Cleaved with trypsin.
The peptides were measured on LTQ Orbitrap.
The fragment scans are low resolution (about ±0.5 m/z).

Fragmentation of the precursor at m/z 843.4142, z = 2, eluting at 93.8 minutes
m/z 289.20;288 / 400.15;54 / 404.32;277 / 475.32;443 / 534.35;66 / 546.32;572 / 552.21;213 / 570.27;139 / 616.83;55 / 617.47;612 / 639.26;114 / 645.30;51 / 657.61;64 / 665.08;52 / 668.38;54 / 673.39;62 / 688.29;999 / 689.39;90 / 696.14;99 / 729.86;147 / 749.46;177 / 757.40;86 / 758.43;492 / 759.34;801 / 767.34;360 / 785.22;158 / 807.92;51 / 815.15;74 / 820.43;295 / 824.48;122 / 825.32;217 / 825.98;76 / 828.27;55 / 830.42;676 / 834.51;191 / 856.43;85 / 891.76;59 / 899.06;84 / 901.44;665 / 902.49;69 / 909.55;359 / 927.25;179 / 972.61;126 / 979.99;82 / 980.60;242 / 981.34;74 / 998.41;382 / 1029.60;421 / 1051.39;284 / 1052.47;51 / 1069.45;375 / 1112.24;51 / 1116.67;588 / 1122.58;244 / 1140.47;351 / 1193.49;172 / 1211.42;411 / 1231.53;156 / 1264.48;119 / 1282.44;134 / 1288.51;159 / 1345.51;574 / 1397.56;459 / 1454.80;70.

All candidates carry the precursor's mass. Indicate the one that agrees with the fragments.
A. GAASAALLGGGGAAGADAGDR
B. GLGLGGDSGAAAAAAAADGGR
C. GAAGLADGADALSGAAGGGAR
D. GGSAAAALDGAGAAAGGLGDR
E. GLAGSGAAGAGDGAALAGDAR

B fits best.

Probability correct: 99%
Fragment assignments:
m/z 289.20: y3
m/z 404.32: y4
m/z 475.32: y5
m/z 546.32: y6
m/z 617.47: y7
m/z 688.29: y8
m/z 759.34: y9
m/z 830.42: y10
m/z 901.44: y11
m/z 972.61: y12
m/z 1029.60: y13
m/z 1116.67: y14
m/z 1231.53: y15
m/z 1288.51: y16
m/z 1345.51: y17
m/z 673.39: y17++
m/z 729.86: y18++
m/z 758.43: y19++
m/z 815.15: y20++
m/z 570.27: b7
m/z 785.22: b10
m/z 856.43: b11
m/z 927.25: b12
m/z 998.41: b13
m/z 1069.45: b14
m/z 1140.47: b15
m/z 1211.42: b16
m/z 1282.44: b17
m/z 1397.56: b18
m/z 1454.80: b19
m/z 749.46: y19-H2O++
m/z 552.21: b7-H2O
m/z 639.26: b8-H2O
m/z 696.14: b9-H2O
m/z 767.34: b10-H2O
m/z 980.60: b13-H2O
m/z 1051.39: b14-H2O
m/z 1122.58: b15-H2O
m/z 1193.49: b16-H2O
m/z 1264.48: b17-H2O
m/z 757.40: a10
m/z 828.27: a11
m/z 834.51: parent-H2O++
m/z 689.39: y8 isotope
m/z 902.49: y11 isotope
m/z 1052.47: b14-H2O isotope